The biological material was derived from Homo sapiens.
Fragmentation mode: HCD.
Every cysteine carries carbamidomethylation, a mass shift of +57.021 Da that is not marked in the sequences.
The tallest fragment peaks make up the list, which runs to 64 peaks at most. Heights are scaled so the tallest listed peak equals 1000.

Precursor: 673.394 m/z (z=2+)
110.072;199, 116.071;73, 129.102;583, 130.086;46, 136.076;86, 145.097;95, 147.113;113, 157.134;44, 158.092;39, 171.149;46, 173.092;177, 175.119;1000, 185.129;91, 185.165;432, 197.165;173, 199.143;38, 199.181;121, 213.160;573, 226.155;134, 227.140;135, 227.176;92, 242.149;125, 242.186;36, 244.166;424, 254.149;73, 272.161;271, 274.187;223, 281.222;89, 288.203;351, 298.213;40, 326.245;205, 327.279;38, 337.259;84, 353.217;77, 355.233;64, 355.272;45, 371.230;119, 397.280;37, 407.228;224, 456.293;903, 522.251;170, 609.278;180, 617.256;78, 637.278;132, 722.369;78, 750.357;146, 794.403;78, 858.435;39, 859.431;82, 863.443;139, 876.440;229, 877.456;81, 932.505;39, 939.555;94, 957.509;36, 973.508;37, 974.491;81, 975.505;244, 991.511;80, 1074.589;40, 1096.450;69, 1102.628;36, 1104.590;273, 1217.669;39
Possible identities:
1. KIIQLLDDYPK (0.90)
Mods: none; Molecular formula: C63H104N14O18; Cleavages seen: 10 of 10; Measured neutral mass: 1344.773 Da
Matched peaks:
110.072;199 <unassigned>, 116.071;73 <unassigned>, 129.102;583 <y1-H2O>, 130.086;46 <y1-NH3>, 136.076;86 <imm Y>, 145.097;95 <unassigned>, 147.113;113 <y1>, 157.134;44 <unassigned>, 158.092;39 <unassigned>, 171.149;46 <unassigned>, 173.092;177 <unassigned>, 175.119;1000 <unassigned>, 185.129;91 <unassigned>, 185.165;432 <unassigned>, 197.165;173 <unassigned>, 199.143;38 <unassigned>, 199.181;121 <unassigned>, 213.160;573 <unassigned>, 226.155;134 <y2-H2O>, 227.140;135 <y2-NH3>, 227.176;92 <unassigned>, 242.149;125 <unassigned>, 242.186;36 <b2>, 244.166;424 <y2>, 254.149;73 <unassigned>, 272.161;271 <unassigned>, 274.187;223 <unassigned>, 281.222;89 <unassigned>, 288.203;351 <unassigned>, 298.213;40 <unassigned>, 326.245;205 <unassigned>, 327.279;38 <a3>, 337.259;84 <b3-H2O>, 353.217;77 <unassigned>, 355.233;64 <internal IIQ>, 355.272;45 <b3>, 371.230;119 <unassigned>, 397.280;37 <unassigned>, 407.228;224 <y3>, 456.293;903 <unassigned>, 522.251;170 <y4>, 609.278;180 <unassigned>, 617.256;78 <unassigned>, 637.278;132 <y5>, 722.369;78 <unassigned>, 750.357;146 <y6>, 794.403;78 <unassigned>, 858.435;39 <unassigned>, 859.431;82 <unassigned>, 863.443;139 <y7>, 876.440;229 <unassigned>, 877.456;81 <unassigned>, 932.505;39 <unassigned>, 939.555;94 <b8>, 957.509;36 <unassigned>, 973.508;37 <y8-H2O>, 974.491;81 <y8-NH3>, 975.505;244 <unassigned>, 991.511;80 <y8>, 1074.589;40 <unassigned>, 1096.450;69 <unassigned>, 1102.628;36 <b9>, 1104.590;273 <y9>, 1217.669;39 <y10>